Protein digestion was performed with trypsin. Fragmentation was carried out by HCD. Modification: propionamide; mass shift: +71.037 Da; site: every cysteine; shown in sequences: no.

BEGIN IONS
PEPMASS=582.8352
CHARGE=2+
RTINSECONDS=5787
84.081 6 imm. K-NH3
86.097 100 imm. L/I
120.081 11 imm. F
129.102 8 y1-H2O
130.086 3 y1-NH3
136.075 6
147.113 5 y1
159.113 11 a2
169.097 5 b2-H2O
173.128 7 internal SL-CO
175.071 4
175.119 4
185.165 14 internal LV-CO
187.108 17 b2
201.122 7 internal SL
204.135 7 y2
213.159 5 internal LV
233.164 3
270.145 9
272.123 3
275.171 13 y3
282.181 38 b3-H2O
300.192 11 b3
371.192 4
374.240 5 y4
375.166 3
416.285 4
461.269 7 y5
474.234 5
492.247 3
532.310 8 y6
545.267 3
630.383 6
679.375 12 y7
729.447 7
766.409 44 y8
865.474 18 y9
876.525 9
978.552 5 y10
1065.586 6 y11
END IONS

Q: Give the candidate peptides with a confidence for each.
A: VSLVSFASVAGK (prob. 99%)

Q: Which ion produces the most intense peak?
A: m/z 86.097 is due to imm. L/I, that is, the immonium ion of leucine or isoleucine.

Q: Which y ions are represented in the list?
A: y1, y2, y3, y4, y5, y6, y7, y8, y9, y10 and y11.

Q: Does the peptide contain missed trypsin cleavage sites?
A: None were missed.